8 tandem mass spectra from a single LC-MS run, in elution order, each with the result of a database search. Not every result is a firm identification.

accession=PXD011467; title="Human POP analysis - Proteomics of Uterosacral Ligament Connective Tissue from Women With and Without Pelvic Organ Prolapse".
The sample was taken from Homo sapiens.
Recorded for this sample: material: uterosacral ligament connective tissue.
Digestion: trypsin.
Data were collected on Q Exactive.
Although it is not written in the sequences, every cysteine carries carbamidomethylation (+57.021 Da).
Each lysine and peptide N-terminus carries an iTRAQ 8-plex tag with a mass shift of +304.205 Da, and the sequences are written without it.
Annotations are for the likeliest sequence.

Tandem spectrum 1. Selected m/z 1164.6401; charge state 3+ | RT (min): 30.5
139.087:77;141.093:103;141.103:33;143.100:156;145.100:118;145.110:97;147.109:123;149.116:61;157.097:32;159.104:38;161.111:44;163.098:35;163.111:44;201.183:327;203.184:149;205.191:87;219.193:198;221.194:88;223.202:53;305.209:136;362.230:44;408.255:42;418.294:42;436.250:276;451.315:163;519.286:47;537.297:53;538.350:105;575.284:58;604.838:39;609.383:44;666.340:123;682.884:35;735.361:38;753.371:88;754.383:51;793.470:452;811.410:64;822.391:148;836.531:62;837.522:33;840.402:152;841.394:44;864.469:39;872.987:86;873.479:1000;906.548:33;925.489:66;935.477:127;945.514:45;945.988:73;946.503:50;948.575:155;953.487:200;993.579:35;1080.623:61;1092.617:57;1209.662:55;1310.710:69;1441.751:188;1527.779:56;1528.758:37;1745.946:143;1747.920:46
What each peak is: y1 at 451.315 | y2 at 538.350 | y3 at 609.383 | y5 at 793.470 | y6 at 906.548 | y7 at 993.579 | y8 at 1080.623 | y9 at 1209.662 | y10 at 1310.710 | y11 at 1441.751 | p^2 at 1745.946
Peptide matches:
#1 DVDRIVGLDQMAKMTESSLPSASK at M+1 (prob. 0.90)
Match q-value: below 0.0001

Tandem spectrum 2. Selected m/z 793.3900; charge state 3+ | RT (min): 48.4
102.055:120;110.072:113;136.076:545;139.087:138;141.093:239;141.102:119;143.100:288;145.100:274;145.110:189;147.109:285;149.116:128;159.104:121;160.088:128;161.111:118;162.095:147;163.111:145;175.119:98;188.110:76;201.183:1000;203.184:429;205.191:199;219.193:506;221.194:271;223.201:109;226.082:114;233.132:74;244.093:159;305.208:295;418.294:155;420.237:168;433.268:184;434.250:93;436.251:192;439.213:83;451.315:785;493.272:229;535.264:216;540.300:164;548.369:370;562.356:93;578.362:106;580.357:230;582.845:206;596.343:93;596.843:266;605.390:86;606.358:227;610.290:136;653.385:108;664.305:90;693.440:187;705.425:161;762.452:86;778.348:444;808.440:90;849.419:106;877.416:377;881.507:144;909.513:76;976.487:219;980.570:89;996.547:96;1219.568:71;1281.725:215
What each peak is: y1 at 451.315 | y2 at 580.357 | y3 at 693.440 | y5 at 909.513 | y6 at 996.547 | b1 at 420.237 | b2 at 535.264 | b3 at 664.305 | b4 at 778.348 | b5 at 877.416 | b6 at 976.487 | b8 at 1219.568 | y12-NH3^2 at 849.419 | imm. E at 102.055 | imm. Y at 136.076 | whole tag at 305.208
Peptide matches:
#1 DN(deam)ENVVNEYSSELEK (prob. 0.90)
Error: -11.1 ppm; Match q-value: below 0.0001

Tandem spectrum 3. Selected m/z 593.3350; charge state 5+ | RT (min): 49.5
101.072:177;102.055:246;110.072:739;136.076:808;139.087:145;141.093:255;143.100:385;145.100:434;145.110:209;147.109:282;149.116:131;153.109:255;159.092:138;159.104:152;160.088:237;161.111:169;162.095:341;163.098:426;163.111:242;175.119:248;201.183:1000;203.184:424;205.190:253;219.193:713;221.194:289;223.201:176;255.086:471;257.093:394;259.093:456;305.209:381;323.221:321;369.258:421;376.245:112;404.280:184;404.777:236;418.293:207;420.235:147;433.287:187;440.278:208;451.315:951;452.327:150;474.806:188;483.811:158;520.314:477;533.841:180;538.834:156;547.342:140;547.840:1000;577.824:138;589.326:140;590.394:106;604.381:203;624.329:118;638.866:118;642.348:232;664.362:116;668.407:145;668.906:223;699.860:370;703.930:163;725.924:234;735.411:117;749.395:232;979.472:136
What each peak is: y1 at 451.315 | y6^2 at 520.314 | y7^2 at 577.824 | y8^2 at 642.348 | y9^2 at 699.860 | b1^2 at 369.258 | b2^2 at 404.777 | b3^2 at 433.287 | b4^2 at 483.811 | b5^2 at 547.840 | b6^2 at 604.381 | b7^2 at 668.906 | b8^2 at 725.924 | b4-H2O^2 at 474.806 | b5-H2O^2 at 538.834 | imm. Q at 101.072 | imm. E at 102.055 | whole tag at 305.209
Peptide matches:
#1 KAGTQIENIDEDFRDGLK at M+1 (prob. 0.99)
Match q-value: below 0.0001

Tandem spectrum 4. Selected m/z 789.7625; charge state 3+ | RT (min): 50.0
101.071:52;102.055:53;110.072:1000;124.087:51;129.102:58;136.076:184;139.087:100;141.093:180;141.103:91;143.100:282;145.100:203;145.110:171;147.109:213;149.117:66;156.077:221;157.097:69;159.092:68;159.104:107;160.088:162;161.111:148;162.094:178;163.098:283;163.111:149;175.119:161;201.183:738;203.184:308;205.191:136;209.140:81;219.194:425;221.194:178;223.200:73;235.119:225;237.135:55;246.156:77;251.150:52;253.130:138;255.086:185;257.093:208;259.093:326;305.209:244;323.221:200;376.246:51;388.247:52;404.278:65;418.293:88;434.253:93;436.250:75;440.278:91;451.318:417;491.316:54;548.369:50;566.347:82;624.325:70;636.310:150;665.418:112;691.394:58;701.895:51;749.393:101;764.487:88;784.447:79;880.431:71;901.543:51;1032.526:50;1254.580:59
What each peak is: y1 at 451.318 | y2 at 566.347 | y3 at 665.418 | y4 at 764.487 | y5 at 901.543 | b1 at 434.253 | b3 at 636.310 | b4 at 749.393 | b5 at 880.431 | b9 at 1254.580 | imm. E at 102.055 | imm. H at 110.072 | whole tag at 305.209
Peptide matches:
#1 ESDIMTTN(deam)GVIHVVDK (prob. 0.85)
#2 ESDIMTTNGVIHVVDK at M+1 (prob. 0.05)
Error: +1.9 ppm; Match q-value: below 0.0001

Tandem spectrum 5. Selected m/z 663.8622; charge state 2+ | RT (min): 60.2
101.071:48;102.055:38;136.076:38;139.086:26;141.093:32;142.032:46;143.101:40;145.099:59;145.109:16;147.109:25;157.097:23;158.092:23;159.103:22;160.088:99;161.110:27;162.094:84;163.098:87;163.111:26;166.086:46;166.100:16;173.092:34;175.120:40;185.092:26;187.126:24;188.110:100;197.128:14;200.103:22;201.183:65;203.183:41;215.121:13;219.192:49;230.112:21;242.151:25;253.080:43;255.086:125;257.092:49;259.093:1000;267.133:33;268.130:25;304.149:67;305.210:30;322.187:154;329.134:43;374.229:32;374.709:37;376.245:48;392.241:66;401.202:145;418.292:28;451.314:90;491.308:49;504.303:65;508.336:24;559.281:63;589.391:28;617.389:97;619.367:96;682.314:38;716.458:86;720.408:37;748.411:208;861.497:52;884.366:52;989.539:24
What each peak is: y1 at 166.086 | y2 at 267.133 | b1 at 392.241 | b2 at 491.308 | b3 at 619.367 | b4 at 748.411 | b5 at 861.497 | b6 at 989.539 | imm. Q at 101.071 | imm. E at 102.055 | whole tag at 305.210
Peptide matches:
#1 SVQEIQATF (prob. 0.90)
Error: -2.7 ppm; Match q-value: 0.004

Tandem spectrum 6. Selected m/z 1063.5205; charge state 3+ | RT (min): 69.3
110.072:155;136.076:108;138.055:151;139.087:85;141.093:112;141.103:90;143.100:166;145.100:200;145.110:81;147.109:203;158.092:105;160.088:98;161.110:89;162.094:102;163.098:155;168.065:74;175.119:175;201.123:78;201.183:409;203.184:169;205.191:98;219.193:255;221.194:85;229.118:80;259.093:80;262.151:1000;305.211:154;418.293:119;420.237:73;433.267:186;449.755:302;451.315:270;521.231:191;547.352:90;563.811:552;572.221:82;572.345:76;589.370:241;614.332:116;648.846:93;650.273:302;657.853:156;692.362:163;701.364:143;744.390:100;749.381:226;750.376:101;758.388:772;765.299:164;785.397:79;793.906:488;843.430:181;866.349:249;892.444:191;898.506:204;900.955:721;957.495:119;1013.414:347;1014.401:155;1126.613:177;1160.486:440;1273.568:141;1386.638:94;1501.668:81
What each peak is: y1 at 175.119 | y2 at 262.151 | y5 at 521.231 | y6 at 650.273 | y7 at 765.299 | y8 at 866.349 | y9 at 1013.414 | y10 at 1160.486 | y11 at 1273.568 | y12 at 1386.638 | y13 at 1501.668 | b1 at 433.267 | b2 at 589.370 | b5 at 898.506 | b5^2 at 449.755 | b7 at 1126.613 | b7^2 at 563.811 | b8^2 at 614.332 | b9^2 at 657.853 | b10^2 at 701.364 | b11^2 at 758.388 | b12^2 at 793.906 | b13^2 at 843.430 | b14^2 at 900.955 | b15^2 at 957.495 | y1-NH3 at 158.092 | b2-NH3 at 572.345 | b9-H2O^2 at 648.846 | b10-H2O^2 at 692.362 | b11-H2O^2 at 749.381 | b12-NH3^2 at 785.397 | b14-NH3^2 at 892.444 | int(DL-CO) at 201.123 | int(DL) at 229.118 | whole tag at 305.211
Peptide matches:
#1 QRPPDLDTSSNAVDLLFFTDESGDSR at M+2 (prob. 0.99)
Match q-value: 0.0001

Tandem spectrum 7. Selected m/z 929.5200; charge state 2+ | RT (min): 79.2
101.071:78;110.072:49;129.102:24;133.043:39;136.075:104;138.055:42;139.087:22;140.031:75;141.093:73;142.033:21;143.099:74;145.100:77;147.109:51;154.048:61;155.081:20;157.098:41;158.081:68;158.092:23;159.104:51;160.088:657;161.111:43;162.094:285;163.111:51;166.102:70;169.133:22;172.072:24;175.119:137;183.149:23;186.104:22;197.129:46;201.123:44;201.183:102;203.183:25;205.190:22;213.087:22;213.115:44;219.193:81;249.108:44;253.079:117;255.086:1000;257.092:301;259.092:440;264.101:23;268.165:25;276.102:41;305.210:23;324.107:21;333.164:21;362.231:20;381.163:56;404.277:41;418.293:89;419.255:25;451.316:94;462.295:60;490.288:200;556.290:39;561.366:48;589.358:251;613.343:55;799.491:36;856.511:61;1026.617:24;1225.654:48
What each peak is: y2 at 249.108 | b1 at 362.231 | b2 at 419.255 | b3 at 490.288 | b4 at 589.358 | b6 at 799.491 | b7 at 856.511 | b9 at 1026.617 | a3 at 462.295 | a4 at 561.366 | whole tag at 305.210
Peptide matches:
#1 GGAVPIGIGIGNADITE (prob. 0.70)

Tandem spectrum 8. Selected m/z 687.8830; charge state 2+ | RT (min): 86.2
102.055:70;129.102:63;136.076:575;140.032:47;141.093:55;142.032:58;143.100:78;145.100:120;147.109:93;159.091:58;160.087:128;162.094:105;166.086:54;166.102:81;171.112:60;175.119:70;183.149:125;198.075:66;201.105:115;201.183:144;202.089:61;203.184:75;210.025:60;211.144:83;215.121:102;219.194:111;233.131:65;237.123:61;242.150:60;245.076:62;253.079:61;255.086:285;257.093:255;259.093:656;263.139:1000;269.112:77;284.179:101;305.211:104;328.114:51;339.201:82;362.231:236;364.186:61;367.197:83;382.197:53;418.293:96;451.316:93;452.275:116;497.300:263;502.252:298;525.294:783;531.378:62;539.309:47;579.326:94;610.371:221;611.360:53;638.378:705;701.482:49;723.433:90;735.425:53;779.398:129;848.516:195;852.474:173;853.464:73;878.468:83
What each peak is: y1 at 166.086 | y2 at 263.139 | y3 at 364.186 | b1 at 362.231 | b2 at 525.294 | b3 at 638.378 | b4 at 735.425 | b5 at 848.516 | a2 at 497.300 | int(IP-CO) at 183.149 | int(IP) at 211.144 | imm. Y at 136.076 | whole tag at 305.211
Peptide matches:
#1 GYIPIYTPF (prob. 0.99)
Error: -1.7 ppm; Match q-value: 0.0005